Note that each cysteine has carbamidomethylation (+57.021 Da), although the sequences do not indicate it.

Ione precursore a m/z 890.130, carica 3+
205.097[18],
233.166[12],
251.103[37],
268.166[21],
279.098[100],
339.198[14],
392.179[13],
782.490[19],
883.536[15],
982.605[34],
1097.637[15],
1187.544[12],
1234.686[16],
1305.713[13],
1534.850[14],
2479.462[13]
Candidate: YDLFGAEPVAAASAAHDVTPAQVVLR 0.90
Modifications: none
Chemical formula: C120H186N32O37
Observed mass: 2667.368 Da
Residues the ladder does not order: Y1-D2, F4-A11, A12-A14, P20-R26
Annotated peaks:
| m/z | ion |
|---|---|
| 205.097 | internal FG |
| 251.103 | a2 |
| 268.166 | internal PVA |
| 279.098 | b2 |
| 392.179 | b3 |
| 782.490 | y7 |
| 883.536 | y8 |
| 982.605 | y9 |
| 1097.637 | y10 |
| 1234.686 | y11 |
| 1305.713 | y12 |
| 1534.850 | y15 |

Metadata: Species: Microbacterium sp. LEw-1055. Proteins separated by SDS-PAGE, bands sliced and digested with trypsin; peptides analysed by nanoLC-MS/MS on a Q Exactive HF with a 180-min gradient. Recorded for this sample: strain: Viu22. Digestion enzyme: trypsin. Recorded on Q Exactive HF.